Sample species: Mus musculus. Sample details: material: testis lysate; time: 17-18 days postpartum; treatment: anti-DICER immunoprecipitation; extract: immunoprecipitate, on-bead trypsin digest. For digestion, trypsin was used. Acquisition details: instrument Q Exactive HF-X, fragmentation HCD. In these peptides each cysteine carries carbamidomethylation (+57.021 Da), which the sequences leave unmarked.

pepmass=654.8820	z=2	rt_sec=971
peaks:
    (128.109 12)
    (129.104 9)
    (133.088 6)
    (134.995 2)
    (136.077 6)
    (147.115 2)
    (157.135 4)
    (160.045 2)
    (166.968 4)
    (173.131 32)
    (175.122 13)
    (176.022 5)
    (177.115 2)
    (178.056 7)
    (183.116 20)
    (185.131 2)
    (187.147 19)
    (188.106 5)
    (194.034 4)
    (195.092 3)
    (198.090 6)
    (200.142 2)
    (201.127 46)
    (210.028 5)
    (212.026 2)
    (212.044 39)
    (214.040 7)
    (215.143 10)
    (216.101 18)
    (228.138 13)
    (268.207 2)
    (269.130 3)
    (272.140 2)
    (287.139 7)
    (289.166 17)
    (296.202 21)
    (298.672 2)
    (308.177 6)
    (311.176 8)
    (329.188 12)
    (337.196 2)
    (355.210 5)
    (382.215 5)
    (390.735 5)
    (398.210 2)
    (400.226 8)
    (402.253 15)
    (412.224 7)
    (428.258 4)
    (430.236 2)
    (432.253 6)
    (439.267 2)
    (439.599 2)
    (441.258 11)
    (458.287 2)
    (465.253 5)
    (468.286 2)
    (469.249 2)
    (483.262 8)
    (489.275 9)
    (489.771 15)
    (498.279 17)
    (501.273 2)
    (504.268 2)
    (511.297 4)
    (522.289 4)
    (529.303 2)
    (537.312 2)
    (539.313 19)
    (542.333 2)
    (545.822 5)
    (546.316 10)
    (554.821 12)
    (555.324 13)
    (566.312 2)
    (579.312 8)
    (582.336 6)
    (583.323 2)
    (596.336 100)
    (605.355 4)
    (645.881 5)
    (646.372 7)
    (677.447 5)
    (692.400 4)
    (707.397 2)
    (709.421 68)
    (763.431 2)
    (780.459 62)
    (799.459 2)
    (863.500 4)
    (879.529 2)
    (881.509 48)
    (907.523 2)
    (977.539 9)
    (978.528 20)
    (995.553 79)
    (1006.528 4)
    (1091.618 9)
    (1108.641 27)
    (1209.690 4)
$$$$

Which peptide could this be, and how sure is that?
VTINTAIGHINR, highly likely

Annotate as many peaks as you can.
{"y5": 596.336, "y9": 995.553, "y6": 709.421, "y7": 780.459, "y8": 881.509, "b2": 201.127, "a2": 173.131, "y10": 1108.641, "b3-H2O": 296.202, "y9-NH3": 978.528, "b2-H2O": 183.116, "internal TI-CO": 187.147, "y4": 539.313, "internal NT": 216.101, "y2": 289.166, "y9^2": 498.279, "y3": 402.253, "y9-NH3^2": 489.771, "y1": 175.122, "y10^2 isotope": 555.324, "internal IN": 228.138, "y10^2": 554.821, "internal TIN": 329.188, "y8^2": 441.258, "internal TI": 215.143, "y10-NH3": 1091.618, "y9-H2O^2": 489.275, "y9-H2O": 977.539, "internal INTA": 400.226, "internal TIN-H2O": 311.176, "y5-NH3": 579.312, "precursor-NH3^2": 646.372, "internal NTA": 287.139, "internal IGH": 308.177, "y8-H2O^2": 432.253, "internal NT-H2O": 198.090, "b6-H2O": 582.336, "y10-H2O^2": 545.822, "precursor-H2O^2": 645.881, "y7^2": 390.735, "internal NT-CO": 188.106, "internal AI-CO": 157.135, "y8-H2O": 863.500, "y11": 1209.690, "y6-NH3": 692.400, "b5-H2O": 511.297, "y4-NH3": 522.289, "b4": 428.258, "internal GH": 195.092, "internal NTA-H2O": 269.130, "y7-NH3": 763.431, "y2-NH3": 272.140, "internal IN-CO": 200.142, "internal AI": 185.131, "internal TINT": 430.236, "b6-NH3": 583.323, "b5": 529.303}

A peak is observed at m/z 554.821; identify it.
The ion y10^2 gives the peak at m/z 554.821; it corresponds to the last 10 residues (INTAIGHINR), charge 2+.